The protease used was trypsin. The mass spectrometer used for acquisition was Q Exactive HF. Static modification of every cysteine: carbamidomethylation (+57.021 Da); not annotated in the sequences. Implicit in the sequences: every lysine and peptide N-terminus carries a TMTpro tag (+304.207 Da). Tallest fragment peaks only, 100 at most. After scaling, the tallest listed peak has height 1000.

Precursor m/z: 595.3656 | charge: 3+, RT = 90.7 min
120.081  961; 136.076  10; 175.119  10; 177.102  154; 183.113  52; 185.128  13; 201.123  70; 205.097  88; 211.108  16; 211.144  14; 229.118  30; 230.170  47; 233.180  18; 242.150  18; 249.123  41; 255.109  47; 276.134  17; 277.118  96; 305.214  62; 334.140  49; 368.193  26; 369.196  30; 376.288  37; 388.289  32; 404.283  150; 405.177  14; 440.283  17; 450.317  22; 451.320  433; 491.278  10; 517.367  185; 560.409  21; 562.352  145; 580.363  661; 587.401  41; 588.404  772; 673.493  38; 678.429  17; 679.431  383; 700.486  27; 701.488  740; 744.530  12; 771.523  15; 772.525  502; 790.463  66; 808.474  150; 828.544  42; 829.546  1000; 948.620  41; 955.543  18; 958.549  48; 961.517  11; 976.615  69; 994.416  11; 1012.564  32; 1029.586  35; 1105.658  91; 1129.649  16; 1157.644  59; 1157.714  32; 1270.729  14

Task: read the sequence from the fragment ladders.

The precursor m/z of 595.3656 at charge 3+ translates to a neutral mass of 1783.075 Da.

We read the y series from the C-terminus, starting from water plus a proton (19.018):
y1 451.320: +432.302 = K(+304.21)
y2 580.363: +129.043 = E
y3 679.431: +99.068 = V
y4 808.474: +129.043 = E
y5 955.543: +147.069 = F
y6 1012.564: +57.021 = G
Delta (MH+ - last y): 771.52 = a gap, not read here

b ions, from the N-terminus, starting at a proton (1.007):
b1 404.283: +403.276 = V with the terminal +304.21
b2 517.367: +113.084 = L/I
b3 588.404: +71.037 = A
b4 701.488: +113.084 = L/I
b5 772.525: +71.037 = A
b6 829.546: +57.021 = G
b7 976.615: +147.069 = F
b8 1105.658: +129.043 = E
Gap between the last b ion and the whole peptide (MH+, less water): 660.41 = a gap, not read here

Match = VLALAGFEVEK, mass (calc.) = 1783.074 Da. Telling L from I takes more than these masses.

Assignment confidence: 99%
Annotated peaks: 120.081 is Imm-F; 177.102 is int. GF-CO; 185.128 is int. LA; 201.123 is int. EV-CO; 205.097 is int. GF; 211.108 is int. EV-H2O; 229.118 is int. EV; 242.150 is int. LAG; 249.123 is int. FE-CO; 276.134 is int. AGF; 277.118 is int. FE; 305.214 is cleaved tag; 334.140 is int. GFE; 376.288 is a1; 404.283 is b1; 405.177 is int. AGFE; 451.320 is y1; 517.367 is b2; 560.409 is a3; 562.352 is y2-H2O; 580.363 is y2; 588.404 is b3; 673.493 is a4; 679.431 is y3; 701.488 is b4; 744.530 is a5; 772.525 is b5; 790.463 is y4-H2O; 808.474 is y4; 829.546 is b6; 948.620 is a7; 955.543 is y5; 976.615 is b7; 1012.564 is y6; 1105.658 is b8